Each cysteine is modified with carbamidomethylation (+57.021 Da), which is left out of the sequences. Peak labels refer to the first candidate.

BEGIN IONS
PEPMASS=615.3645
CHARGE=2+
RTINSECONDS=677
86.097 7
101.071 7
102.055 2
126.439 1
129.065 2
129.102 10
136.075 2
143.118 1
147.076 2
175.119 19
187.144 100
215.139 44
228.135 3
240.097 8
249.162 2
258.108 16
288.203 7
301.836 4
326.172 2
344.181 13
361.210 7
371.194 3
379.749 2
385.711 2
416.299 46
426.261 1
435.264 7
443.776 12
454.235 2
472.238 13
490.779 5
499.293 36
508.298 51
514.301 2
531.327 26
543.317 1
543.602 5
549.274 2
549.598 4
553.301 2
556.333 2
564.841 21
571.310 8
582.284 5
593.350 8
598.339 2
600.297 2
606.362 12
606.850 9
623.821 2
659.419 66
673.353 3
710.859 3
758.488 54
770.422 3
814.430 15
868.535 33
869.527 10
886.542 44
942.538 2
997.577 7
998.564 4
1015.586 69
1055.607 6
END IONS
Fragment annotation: 86.097 (immonium L/I); 101.071 (immonium Q); 102.055 (immonium E); 175.119 (y1); 187.144 (a2); 215.139 (b2); 228.135 (int(QV)); 240.097 (int(EQ-H2O)); 258.108 (int(EQ)); 288.203 (y2); 326.172 (b3-H2O); 344.181 (b3); 371.194 (int(LEQ)); 379.749 (y6(2+)); 416.299 (y3); 435.264 (y7-NH3(2+)); 443.776 (y7(2+)); 454.235 (b4-H2O); 472.238 (b4); 499.293 (y8-H2O(2+)); 508.298 (y8(2+)); 514.301 (y4-NH3); 531.327 (y4); 543.317 (a5); 553.301 (b5-H2O); 556.333 (y9-NH3(2+)); 564.841 (y9(2+)); 571.310 (b5); 606.362 (parent-H2O(2+)); 606.850 (parent-NH3(2+)); 659.419 (y5); 758.488 (y6); 814.430 (b7); 868.535 (y7-H2O); 869.527 (y7-NH3); 886.542 (y7); 997.577 (y8-H2O); 998.564 (y8-NH3); 1015.586 (y8); 1055.607 (b9)
Putative peptide: TLEQVKDKIR
P(correct): 99%
Next best: none
Chemical formula: C53H96N16O17 | Precursor mass error: +0.4 ppm | Intensity explained: 91% | Bond coverage: 9 of 9 | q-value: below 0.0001 | Species: Sordaria macrospora | Stretches of unproven order: none

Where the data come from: Sampled organism(s): Sordaria macrospora. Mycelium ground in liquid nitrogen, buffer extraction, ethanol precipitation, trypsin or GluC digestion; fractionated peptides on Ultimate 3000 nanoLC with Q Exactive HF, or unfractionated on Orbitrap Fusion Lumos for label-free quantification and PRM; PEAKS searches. Sample details: strain: R19027 (wild type); genotype: wild type; genome: PRJNA391581; material: mycelium; time: 7 days; medium: BMM liquid medium; method: trypsin digestion, pH 8. Protease for the digest: trypsin.